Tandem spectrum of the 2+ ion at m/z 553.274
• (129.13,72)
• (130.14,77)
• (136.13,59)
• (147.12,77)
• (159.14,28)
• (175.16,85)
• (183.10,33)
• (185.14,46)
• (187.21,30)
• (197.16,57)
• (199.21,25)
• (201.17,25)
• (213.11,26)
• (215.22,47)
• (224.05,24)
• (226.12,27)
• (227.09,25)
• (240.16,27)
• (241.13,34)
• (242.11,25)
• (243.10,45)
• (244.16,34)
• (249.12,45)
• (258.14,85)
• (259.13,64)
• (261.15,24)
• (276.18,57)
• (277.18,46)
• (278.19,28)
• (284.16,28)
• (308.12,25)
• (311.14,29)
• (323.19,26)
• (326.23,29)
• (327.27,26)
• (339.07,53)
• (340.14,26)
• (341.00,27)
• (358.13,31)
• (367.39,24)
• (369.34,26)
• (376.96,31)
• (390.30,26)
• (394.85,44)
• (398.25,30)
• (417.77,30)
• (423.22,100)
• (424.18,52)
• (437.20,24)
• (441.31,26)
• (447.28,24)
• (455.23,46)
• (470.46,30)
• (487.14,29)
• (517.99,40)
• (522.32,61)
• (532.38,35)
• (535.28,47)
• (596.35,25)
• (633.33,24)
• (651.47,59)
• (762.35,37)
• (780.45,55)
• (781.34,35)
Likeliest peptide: [-18.0106]-ETLEEVFEK (confidence 99%)
From protein: Nucleolin (Ncl, P09405) | Protein positions: 501-509 | Protein's organism: Mus musculus | Precursor neutral mass: 1104.533 Da
Fragment assignments: 423.22 (y3), 147.12 (y1), 129.13 (y1-18), 522.32 (y4), 651.47 (y5), 276.18 (y2), 780.45 (y6), 455.23 (b4), 185.14 (a2), 781.34 (y6 isotope), 326.23 (b3), 213.11 (b2), 308.12 (b3-18), 633.33 (y5-18), 437.20 (b4-18), 447.28 (y7^2)

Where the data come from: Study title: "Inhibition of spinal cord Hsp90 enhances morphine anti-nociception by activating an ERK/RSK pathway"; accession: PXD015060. Source species: Mus musculus. Sample conditions: material: spinal cord lysate; extract: SDS-PAGE gel slice, in-gel trypsin digest. Instrument | Orbitrap Fusion Lumos. Low-resolution MS/MS; allow 0.5 m/z on fragment masses.